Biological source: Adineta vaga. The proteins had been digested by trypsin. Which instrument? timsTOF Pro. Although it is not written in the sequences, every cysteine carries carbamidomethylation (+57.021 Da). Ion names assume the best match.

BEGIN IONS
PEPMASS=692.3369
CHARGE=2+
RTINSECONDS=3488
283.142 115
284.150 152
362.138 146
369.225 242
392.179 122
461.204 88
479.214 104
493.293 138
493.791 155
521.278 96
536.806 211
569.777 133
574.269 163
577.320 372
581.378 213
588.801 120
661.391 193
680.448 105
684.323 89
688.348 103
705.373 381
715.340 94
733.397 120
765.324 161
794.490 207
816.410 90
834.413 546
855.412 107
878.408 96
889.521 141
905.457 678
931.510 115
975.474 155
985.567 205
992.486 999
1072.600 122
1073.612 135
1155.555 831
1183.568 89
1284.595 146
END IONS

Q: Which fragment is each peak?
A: 577.320 y4 | 705.373 y5 | 834.413 y6 | 905.457 y7 | 992.486 y8 | 1155.555 y9 | 1284.595 y10 | 392.179 b3 | 479.214 b4 | 688.348 y5-NH3 | 816.410 y6-H2O | 975.474 y8-NH3 | 461.204 b4-H2O

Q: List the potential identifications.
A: VEYSAEQWLMK [near certain, 99%]

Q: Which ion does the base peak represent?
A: Assignment for m/z 992.486: y8, i.e. the last 8 residues (SAEQWLMK), charge 1+.